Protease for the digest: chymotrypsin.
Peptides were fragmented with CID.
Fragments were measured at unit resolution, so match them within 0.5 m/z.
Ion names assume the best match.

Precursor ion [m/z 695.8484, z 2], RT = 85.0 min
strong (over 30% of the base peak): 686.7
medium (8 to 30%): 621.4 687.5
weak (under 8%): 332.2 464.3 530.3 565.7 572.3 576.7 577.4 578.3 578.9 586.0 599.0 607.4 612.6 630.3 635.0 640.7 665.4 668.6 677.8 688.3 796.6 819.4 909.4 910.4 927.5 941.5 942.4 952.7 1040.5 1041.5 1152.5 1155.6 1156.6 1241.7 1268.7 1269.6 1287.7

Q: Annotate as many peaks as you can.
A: y4 at 464.3; y5 +I at 577.4; b8 at 927.5; b10²⁺ +KD at 586.0; b11 +A at 1241.7; b11²⁺ at 621.4; b8-H2O at 909.4; prec-H2O²⁺ at 686.7

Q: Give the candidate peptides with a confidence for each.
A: ELTDLNQIKDAM
Reliability: 99%